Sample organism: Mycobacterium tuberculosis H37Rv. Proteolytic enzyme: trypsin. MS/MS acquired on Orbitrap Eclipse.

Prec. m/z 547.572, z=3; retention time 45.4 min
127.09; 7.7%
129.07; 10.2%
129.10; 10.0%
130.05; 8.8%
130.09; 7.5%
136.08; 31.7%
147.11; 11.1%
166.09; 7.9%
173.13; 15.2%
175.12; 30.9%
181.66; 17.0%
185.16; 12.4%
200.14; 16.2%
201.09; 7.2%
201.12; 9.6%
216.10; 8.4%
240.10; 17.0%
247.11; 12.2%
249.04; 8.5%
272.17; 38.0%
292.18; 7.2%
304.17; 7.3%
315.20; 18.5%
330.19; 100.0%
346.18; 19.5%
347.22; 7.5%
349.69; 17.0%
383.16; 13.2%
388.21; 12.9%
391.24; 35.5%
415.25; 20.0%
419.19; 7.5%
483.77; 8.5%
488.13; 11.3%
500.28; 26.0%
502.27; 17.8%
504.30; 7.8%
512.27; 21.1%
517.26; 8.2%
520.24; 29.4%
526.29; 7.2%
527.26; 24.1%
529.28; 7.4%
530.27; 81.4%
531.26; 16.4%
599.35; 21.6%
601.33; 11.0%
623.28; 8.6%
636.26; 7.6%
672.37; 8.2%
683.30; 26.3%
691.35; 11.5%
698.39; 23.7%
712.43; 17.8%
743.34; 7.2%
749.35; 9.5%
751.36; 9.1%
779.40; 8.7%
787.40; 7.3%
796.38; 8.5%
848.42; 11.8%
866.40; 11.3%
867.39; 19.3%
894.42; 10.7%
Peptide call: GSQQEDEALYTEDR
Probability: 90%
PTMs: none; Elemental formula: C66H101N19O30; Theoretical neutral mass: 1639.6962 Da; Intensity explained: 13%; Protein match: ESX-1 secretion-associated protein EspB (espB, P9WJD9); Residues: 428-441; Measured neutral mass: 1639.694 Da; Order not fixed by the main ion series: G1-A8, E12-D13
Marked peaks: [(136.08, "imm(Y)"), (175.12, "y1"), (520.24, "y4"), (683.30, "y5"), (796.38, "y6"), (419.19, "y3")]